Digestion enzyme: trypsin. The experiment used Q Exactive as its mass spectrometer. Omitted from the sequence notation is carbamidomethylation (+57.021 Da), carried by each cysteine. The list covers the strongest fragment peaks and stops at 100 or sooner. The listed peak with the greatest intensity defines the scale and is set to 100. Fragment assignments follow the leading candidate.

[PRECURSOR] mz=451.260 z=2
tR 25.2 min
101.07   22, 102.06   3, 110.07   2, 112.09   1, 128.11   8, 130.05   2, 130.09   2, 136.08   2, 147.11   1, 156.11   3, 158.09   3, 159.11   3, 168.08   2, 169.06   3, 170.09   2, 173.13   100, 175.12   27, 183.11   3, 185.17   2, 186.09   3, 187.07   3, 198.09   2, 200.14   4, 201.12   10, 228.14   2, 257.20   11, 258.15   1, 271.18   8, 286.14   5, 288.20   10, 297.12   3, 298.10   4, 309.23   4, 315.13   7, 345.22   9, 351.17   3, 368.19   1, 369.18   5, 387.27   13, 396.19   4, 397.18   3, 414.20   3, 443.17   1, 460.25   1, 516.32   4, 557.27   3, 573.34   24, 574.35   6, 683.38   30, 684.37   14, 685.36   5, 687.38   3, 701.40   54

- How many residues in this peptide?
  Residues: 8.

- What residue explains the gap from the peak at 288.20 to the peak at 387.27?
  That is a gap of 99.07, so it matches valine (V) (residue mass 99.07).

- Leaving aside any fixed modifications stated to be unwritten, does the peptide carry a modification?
  The answer is no.

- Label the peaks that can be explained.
  175.12 = y(1) +R, 288.20 = y(2) +I, 387.27 = y(3) +V, 516.32 = y(4) +E, 573.34 = y(5) +G, 701.40 = y(6) +Q, 201.12 = b(2) +TV, 158.09 = y(1)-NH3, 271.18 = y(2)-NH3, 683.38 = y(6)-H2O, 684.37 = y(6)-NH3, 183.11 = b(2)-H2O, 368.19 = b(4)-H2O, 369.18 = b(4)-NH3, 173.13 = a(2), 169.06 = internal-GE-H2O, 186.09 = internal-QG, 187.07 = internal-GE, 200.14 = internal-VQ-CO, 228.14 = internal-VQ, 286.14 = internal-GEV, 297.12 = internal-QGE-H2O, 315.13 = internal-QGE, 414.20 = internal-VQGE, 102.06 = imm E, 112.09 = imm R-NH3

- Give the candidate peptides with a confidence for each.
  {"TVQGEVIR": 0.99}

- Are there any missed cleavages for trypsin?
  No missed cleavages.